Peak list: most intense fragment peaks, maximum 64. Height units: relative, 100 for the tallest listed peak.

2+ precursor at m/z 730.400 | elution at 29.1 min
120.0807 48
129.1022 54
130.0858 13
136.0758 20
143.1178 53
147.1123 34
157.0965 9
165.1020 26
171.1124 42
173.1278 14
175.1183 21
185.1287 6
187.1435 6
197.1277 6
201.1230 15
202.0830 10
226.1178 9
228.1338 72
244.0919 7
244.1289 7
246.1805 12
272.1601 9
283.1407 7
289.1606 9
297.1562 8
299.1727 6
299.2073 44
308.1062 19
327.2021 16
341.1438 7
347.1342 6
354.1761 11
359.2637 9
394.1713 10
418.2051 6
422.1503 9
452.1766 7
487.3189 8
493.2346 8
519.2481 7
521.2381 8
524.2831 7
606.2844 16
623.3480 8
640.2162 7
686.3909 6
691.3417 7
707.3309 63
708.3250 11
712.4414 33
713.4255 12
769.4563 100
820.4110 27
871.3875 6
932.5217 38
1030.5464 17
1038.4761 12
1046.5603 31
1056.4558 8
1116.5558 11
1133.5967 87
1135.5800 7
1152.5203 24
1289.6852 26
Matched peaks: 147.1123 (y1) | 246.1805 (y2) | 359.2637 (y3) | 487.3189 (y4) | 712.4414 (y6) | 769.4563 (y7) | 932.5217 (y8) | 1046.5603 (y9) | 1133.5967 (y10) | 1289.6852 (y12) | 171.1124 (b2) | 228.1338 (b3) | 327.2021 (b4) | 691.3417 (b7) | 129.1022 (y1-H2O) | 130.0858 (y1-NH3) | 1116.5558 (y10-NH3) | 143.1178 (a2) | 299.2073 (a4) | 157.0965 (int(VG)) | 202.0830 (int(SN)) | 226.1178 (int(PQ)) | 244.1289 (int(GVS)) | 283.1407 (int(GPQ)) | 354.1761 (int(PQQ)) | 136.0758 (imm(Y))
Best candidate: AVGVSNYGPQQLVK, probability 0.99
Modifications: none; Chemical formula: C65H106N18O20; Matched intensity: 60%; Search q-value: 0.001

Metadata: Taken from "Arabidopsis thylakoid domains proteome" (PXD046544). Sample: Arabidopsis thaliana. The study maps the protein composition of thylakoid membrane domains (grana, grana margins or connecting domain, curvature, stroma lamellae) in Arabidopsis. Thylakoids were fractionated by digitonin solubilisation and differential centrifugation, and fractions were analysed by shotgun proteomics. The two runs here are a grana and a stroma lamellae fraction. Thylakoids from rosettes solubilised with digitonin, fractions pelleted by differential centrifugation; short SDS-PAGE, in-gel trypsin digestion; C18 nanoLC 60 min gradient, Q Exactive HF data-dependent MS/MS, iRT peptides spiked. Recorded for this sample: strain: Col-0; genotype: wild type; material: thylakoid grana fraction. The proteins were cleaved with trypsin. Dissociation method: HCD.